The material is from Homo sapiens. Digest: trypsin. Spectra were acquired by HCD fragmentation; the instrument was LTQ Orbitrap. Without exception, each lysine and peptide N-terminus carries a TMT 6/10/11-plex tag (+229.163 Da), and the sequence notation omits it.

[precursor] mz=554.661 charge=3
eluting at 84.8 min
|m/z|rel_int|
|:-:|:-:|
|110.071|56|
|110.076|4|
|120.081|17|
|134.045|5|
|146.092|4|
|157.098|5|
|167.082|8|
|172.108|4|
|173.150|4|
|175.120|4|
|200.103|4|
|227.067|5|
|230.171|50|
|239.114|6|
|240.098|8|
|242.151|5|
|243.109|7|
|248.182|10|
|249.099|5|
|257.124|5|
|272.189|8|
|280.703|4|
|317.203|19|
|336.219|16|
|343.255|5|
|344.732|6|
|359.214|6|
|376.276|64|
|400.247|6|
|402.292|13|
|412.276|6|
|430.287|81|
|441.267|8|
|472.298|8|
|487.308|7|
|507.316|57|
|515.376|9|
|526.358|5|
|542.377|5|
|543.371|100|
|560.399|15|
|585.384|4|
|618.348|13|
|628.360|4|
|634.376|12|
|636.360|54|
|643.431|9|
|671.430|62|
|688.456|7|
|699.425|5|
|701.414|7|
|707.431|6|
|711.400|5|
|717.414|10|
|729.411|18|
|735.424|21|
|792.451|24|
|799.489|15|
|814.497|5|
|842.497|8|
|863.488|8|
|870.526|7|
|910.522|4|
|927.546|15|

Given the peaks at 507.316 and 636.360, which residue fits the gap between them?
Measured gap 129.044 versus residue mass 129.043: a match to glutamate (E).

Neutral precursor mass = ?
Using (m/z − 1.00728) × 3, the mass is 1660.961 Da.

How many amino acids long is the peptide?
It has 11 residues.

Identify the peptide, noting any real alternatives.
SILQQAGVEMK, probability 99%

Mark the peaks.
b3 (543.37); b2 (430.29); y1 (376.28); b4 (671.43); y2 (507.32); y3 (636.36); whole tag (230.17); y5 (792.45); y4 (735.42); b1 (317.20); b7 (927.55); b5 (799.49); y3-18 (618.35); a2 (402.29); y4-18 (717.41); a3 (515.38); a4 (643.43); y6 (863.49); b6 (870.53); y4-18^2 (359.21); b2-18 (412.28); int. GV (157.10); int. QQ (257.12); int. LQ (242.15); int. QA (200.10); int. QA-28 (172.11); b7-17 (910.52)